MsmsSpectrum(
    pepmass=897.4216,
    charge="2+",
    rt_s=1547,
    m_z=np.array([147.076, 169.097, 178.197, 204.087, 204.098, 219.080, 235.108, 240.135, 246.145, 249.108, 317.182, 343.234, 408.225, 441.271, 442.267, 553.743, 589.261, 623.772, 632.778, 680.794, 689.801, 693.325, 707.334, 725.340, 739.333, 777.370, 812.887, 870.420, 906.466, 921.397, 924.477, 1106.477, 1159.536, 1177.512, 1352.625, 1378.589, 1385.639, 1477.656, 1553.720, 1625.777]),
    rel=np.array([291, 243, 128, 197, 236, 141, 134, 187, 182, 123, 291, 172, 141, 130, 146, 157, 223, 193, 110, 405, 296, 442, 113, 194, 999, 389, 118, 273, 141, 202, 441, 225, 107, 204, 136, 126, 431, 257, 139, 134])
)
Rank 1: M(+15.99)AEDAKSTAGGAASNVLGQ
Assignment confidence: high, 99%
Monoisotopic mass: 1792.8261 Da; Share of listed intensity explained: 47%
Peak assignments: 147.076: y1 | 204.098: y2 | 219.080: b2 | 317.182: y3 | 553.743: b12^2 | 589.261: b13^2 | 623.772: b14-18^2 | 632.778: b14^2 | 680.794: b15-18^2 | 689.801: b15^2 | 739.333: b16^2 | 921.397: b9 | 1106.477: b12 | 1177.512: b13 | 1378.589: b15 | 1477.656: b16
Likely interfering peptide: APPTDKQSVPTDDPVVQ (2+, m/z 897.45): 169.097: b2 | 246.145: y2 | 442.267: y4 | 870.420: y8 | 924.477: b9 | 1352.625: b13

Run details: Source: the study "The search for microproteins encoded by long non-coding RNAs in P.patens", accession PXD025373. The sample under study is from Physcomitrium patens. Sample conditions: material: gametophore; extract: endogenous peptides. A protease was not used on the sample before the peptides were measured. The mass spectrometer used was Q Exactive HF, with HCD as the fragmentation method.